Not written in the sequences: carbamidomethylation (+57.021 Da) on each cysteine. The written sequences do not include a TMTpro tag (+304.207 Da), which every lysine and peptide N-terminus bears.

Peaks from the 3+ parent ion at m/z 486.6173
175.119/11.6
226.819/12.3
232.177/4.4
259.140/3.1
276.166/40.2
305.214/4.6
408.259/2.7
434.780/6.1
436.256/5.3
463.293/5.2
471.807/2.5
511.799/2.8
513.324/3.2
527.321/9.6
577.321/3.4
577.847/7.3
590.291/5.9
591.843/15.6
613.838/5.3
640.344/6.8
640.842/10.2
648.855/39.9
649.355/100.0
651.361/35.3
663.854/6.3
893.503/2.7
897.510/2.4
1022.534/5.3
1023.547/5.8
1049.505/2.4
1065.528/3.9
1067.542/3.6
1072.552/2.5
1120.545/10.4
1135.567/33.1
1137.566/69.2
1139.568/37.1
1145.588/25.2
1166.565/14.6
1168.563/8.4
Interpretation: MKGQETR
Confidence: 99%
Mods: only the fixed ones | Calculated mass: 1456.8317 Da | Precursor mass error: -1.1 ppm | Explained intensity: 20% | Bonds covered: 6 of 6 | Residues the ladder does not order: none
Ion assignments:
175.119: y1
259.140: y2-NH3
276.166: y2
305.214: intact tag
408.259: a1
434.780: b2++
436.256: b1
463.293: b3++
511.799: y6++
527.321: b4++
590.291: y5
591.843: b5++

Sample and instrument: Protein cleavage by trypsin. Spectra from Orbitrap Fusion Lumos.